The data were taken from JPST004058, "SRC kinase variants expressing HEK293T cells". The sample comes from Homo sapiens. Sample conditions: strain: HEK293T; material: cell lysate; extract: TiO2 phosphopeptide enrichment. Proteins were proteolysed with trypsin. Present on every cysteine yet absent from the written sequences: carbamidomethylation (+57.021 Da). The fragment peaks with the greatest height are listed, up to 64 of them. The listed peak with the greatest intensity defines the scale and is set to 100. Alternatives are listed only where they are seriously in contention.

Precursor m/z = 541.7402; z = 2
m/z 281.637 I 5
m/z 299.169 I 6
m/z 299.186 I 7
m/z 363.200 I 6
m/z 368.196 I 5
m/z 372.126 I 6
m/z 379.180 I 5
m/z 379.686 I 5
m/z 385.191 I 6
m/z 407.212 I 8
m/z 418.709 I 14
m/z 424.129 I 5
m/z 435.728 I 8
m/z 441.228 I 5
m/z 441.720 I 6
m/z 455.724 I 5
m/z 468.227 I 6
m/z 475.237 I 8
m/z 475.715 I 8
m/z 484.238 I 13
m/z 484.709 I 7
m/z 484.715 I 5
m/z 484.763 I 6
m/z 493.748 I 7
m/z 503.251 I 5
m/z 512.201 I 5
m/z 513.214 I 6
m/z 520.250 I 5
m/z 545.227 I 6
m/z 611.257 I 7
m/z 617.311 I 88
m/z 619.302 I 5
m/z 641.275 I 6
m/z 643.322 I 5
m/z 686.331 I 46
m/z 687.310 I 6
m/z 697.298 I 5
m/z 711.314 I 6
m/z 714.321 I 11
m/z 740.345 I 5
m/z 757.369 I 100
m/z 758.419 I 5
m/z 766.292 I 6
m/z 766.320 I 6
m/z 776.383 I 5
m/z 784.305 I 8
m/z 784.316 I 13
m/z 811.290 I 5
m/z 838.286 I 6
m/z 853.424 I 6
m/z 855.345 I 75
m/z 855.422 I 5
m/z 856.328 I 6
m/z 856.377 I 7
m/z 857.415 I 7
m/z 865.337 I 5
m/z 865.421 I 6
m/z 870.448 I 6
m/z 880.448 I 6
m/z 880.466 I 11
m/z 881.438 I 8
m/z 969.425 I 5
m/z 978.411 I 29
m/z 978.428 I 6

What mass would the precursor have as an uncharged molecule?
1081.466 Da, from (m/z − 1.00728) × 2.

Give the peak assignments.
* 520.250 = y4
* 617.311 = y5 +P
* 784.305 = y6 +S(+79.97)
* 855.345 = y7 +A
* 484.715 = y8++ +L
* 299.169 = b3 +NLA
* 686.331 = y6-H3PO4
* 766.292 = y6-H2O
* 757.369 = y7-H3PO4
* 379.180 = y7-H3PO4++
* 870.448 = y8-H3PO4
* 435.728 = y8-H3PO4++
* 475.715 = y8-H2O++
* 368.196 = b4-H3PO4

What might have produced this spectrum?
NLAS(+79.97)PNCVK [99%]

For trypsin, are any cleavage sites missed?
No, none.

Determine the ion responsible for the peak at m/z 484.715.
The signal at m/z 484.715 corresponds to y8++, namely the last 8 residues (LASPNCVK), charge 2+.